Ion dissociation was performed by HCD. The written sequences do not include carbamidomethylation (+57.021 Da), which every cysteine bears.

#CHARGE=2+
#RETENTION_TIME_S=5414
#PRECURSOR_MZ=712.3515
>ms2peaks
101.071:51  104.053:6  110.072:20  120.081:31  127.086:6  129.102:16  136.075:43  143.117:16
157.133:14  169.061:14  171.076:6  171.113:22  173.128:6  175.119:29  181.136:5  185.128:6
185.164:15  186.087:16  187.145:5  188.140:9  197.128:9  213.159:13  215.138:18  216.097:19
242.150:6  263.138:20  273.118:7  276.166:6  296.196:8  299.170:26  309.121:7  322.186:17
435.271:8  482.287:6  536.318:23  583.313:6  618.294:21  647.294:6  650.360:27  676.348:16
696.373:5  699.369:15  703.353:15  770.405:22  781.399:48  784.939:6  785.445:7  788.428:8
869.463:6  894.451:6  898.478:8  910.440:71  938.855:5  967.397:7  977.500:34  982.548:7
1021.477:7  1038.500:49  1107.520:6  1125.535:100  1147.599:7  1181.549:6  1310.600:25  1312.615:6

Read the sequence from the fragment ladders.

The 2+ precursor at m/z 712.3515 corresponds to a neutral mass of 1422.688 Da.

Take water plus a proton (19.018) as the start and read the y series from the C-terminus:
y1 175.119: +156.101 = R
y2 322.186: +147.067 = F
y3 435.271: +113.085 = L/I
y4 536.318: +101.047 = T
y5 650.360: +114.042 = N
y6 781.399: +131.039 = M
y7 910.440: +129.041 = E
y8 1038.500: +128.060 = Q
y9 1125.535: +87.035 = S
y11 1310.600: +185.065 = a gap that could be A + N, or G + Q
Difference between MH+ and the last y ion: 113.10 = L/I

b ladder from the N-terminus, baseline proton = 1.007:
b2 171.113: +170.106 = a gap that could be A + V, or G + L/I
b3 299.170: +128.057 = Q

Between the cleavages of b 171.113 and y 1310.600, by the precursor mass: 57.01 = G

The match is the peptide IGQSQEMNTLFR. Its calculated mass is 1422.693 Da. The masses do not tell L from I, so that choice is not read from the ladders.

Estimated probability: 99%
Ions assigned:
ion	m/z
y9+	1125.535
y7+	910.440
immonium Q	101.071
y8+	1038.500
y6+	781.399
immonium F	120.081
y1+	175.119
y5+	650.360
b3+	299.170
y11+	1310.600
y4+	536.318
b2+	171.113
y10-H2O++	618.294
int(QS)	216.097
int(TL)	215.138
y2+	322.186
int(GQ)	186.087
a2+	143.117
p-H2O++	703.353
int(TL-H2O)	197.128
y3+	435.271
y8-NH3+	1021.477
int(GQS)	273.118
immonium M	104.053
y9-H2O+	1107.520
y11-NH3++	647.294
int(TL-CO)	187.145